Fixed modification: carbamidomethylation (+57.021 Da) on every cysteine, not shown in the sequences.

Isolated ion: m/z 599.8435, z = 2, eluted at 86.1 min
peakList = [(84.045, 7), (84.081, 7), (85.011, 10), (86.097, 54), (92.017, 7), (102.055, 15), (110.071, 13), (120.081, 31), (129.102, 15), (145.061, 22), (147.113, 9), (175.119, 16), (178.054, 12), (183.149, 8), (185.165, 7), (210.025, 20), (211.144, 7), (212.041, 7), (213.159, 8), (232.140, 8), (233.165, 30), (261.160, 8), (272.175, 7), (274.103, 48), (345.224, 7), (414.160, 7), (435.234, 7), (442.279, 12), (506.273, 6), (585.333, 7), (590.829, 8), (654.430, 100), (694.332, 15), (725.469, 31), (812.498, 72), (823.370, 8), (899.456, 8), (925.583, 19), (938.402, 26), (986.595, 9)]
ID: SGELSAPIVIGR
ID confidence: 0.99
Competing matches: nothing close
Modified residues: none | Elemental formula: C52H91N15O17 | Theoretical neutral mass: 1197.6717 Da | Precursor mass error: +0.6 ppm | Intensity explained: 60% | Bond coverage: 8 of 11 | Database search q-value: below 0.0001 | From protein: Urocanate hydratase (hutU, Q02ER6) | Position in protein: 431-442 | Organism: Pseudomonas aeruginosa | Observed mass: 1197.672 Da | Order taken from the database: S1-G2, P7-V9
Matched peaks: 654.430 = y(6)+, 812.498 = y(8)+, 86.097 = imm. L/I, 274.103 = b(3)+, 725.469 = y(7)+, 145.061 = b(2)+, 925.583 = y(9)+, 175.119 = y(1)+, 102.055 = imm. E, 232.140 = y(2)+, 183.149 = int(PI-CO), 213.159 = int(IV), 84.045 = imm. E-H2O, 211.144 = int(PI), 185.165 = int(IV-CO), 345.224 = y(3)+

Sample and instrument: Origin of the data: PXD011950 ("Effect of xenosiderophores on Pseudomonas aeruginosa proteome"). The sample is from Pseudomonas aeruginosa PAO1. Conditions of this sample: strain: PAO1; material: cell lysate; medium: iron-starvation medium. The digesting enzyme was trypsin. Run on Q Exactive.